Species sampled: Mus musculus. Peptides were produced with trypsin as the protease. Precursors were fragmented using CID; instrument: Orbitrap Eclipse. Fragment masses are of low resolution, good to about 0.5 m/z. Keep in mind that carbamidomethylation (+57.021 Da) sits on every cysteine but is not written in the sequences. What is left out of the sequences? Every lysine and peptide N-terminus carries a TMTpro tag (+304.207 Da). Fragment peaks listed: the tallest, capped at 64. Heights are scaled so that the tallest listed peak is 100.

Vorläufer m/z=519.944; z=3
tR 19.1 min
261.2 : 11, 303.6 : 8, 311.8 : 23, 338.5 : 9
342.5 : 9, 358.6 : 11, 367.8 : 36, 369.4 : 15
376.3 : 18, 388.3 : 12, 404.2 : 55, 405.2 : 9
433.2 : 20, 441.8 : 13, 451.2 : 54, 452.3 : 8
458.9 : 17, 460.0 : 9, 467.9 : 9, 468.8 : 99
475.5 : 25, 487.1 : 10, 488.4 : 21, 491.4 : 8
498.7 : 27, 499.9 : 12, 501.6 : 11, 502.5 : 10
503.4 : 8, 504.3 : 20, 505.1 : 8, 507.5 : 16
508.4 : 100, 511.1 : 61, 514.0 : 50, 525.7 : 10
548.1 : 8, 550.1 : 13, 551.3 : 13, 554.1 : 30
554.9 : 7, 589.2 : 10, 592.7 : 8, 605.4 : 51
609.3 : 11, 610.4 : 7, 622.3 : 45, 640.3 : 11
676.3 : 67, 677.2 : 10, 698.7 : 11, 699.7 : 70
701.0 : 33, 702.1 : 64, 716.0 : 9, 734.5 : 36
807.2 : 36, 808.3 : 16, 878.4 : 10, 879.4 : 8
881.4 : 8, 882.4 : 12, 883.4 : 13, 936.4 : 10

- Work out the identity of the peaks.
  [(451.2, "y1+"), (508.4, "y2+"), (622.3, "y3+"), (311.8, "y3++"), (376.3, "y4++"), (882.4, "y5+"), (441.8, "y5++"), (605.4, "b4+"), (676.3, "b5+"), (338.5, "b5++"), (807.2, "b6+"), (404.2, "b6++"), (936.4, "b7+"), (468.8, "b7++"), (554.1, "b9++"), (433.2, "b2+ or y1-H2O+"), (525.7, "b8++ or y7-H2O++"), (514.0, "parent-H2O+++"), (452.3, "y1+ isotope"), (677.2, "b5+ isotope"), (808.3, "b6+ isotope")]

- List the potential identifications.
  GAGDAMENGK
Match confidence: confident